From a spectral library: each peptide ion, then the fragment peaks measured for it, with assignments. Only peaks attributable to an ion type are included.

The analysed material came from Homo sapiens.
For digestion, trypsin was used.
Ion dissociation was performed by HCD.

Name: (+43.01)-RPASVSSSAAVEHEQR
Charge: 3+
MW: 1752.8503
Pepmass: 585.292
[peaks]
101.072 <36> "Imm-Q"
102.056 <35> "Imm-E"
110.072 <67> "Imm-H"
175.120 <70> "y1"
200.115 <32> "b1"
201.124 <44> "VE-CO internal"
229.119 <43> "VE internal"
258.147 <12> "ASV internal"
285.144 <39> "y4 2+"
303.179 <61> "y2"
321.173 <40> "b6 2+"
349.666 <27> "y5 2+"
390.193 <40> "y6-H2O 2+"
399.200 <58> "y6 2+"
432.225 <14> "y3"
434.718 <77> "y7 2+"
455.239 <16> "b4"
470.235 <33> "y8 2+"
554.304 <37> "b5"
569.281 <80> "y4"
579.617 <42> "precursor-NH3 3+"
698.324 <99> "y5"
728.366 <29> "b7"
797.393 <100> "y6"
815.400 <16> "b8"
858.441 <13> "a9"
868.425 <54> "y7"
886.441 <33> "b9"
939.465 <17> "y8"
957.469 <41> "b10"
Confidence: 99%

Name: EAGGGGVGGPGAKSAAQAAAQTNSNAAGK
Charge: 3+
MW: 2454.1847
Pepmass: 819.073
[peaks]
129.103 <28> "y1-H2O"
173.093 <23> "a2"
183.077 <21> "b2-H2O"
200.104 <21> "AQ internal"
204.135 <38> "y2"
212.103 <10> "GGP internal"
271.141 <10> "AAQ internal"
275.173 <32> "y3"
346.210 <23> "y4"
354.141 <39> "b5-H2O"
411.164 <91> "b6-H2O"
460.253 <10> "y5"
500.248 <27> "a7"
510.232 <45> "b7-H2O"
528.244 <23> "b7"
547.283 <33> "y6"
567.258 <27> "b8-H2O"
624.273 <17> "b9-H2O"
661.329 <57> "y7"
703.347 <36> "b18-H2O 2+"
747.870 <18> "b19 2+"
762.374 <91> "y8"
873.409 <43> "y9-NH3"
890.438 <69> "y9"
907.472 <35> "y20 2+"
935.979 <25> "y21 2+"
955.979 <27> "y22-NH3 2+"
961.470 <100> "y10"
964.486 <98> "y22 2+"
1014.021 <10> "y23 2+"
1014.519 <22> "y23 2+ M+1"
1015.489 <20> "y11-NH3"
1032.507 <89> "y11"
1042.535 <19> "y24 2+"
1071.036 <10> "y25 2+"
1103.549 <60> "y12"
1128.062 <29> "y27 2+"
1214.588 <10> "y13-NH3"
Confidence: 99%

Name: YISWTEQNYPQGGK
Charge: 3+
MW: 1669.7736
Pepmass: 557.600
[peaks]
129.103 <10> "y1-H2O"
130.086 <3> "y1-NH3"
136.076 <68> "Imm-Y"
147.113 <6> "y1"
159.092 <7> "Imm-W"
204.135 <4> "y2"
226.119 <11> "PQ internal"
231.098 <4> "TE internal"
240.098 <6> "EQ-H2O internal"
243.110 <5> "QN internal"
243.637 <6> "y5 2+"
246.124 <8> "SW-CO internal"
249.160 <43> "a2"
258.109 <3> "EQ internal"
261.156 <25> "y3"
274.119 <9> "SW internal"
277.155 <13> "b2"
283.140 <4> "PQG internal"
340.164 <3> "PQGG internal"
346.177 <4> "b3-H2O"
357.156 <5> "SWT-H2O internal"
359.154 <3> "TEQ internal"
364.188 <6> "b3"
371.205 <4> "y4-H2O"
372.189 <9> "y4-NH3"
375.167 <4> "SWT internal"
389.216 <6> "y4"
469.247 <3> "y5-NH3"
486.267 <100> "y5"
532.254 <4> "b4-H2O"
633.305 <6> "b5-H2O"
649.334 <17> "y6"
746.344 <6> "y7-NH3"
763.374 <16> "y7"
874.408 <10> "y8-NH3"
891.435 <5> "y8"
1020.485 <3> "y9"
1022.461 <3> "b8"
1121.522 <4> "y10"
Confidence: 99%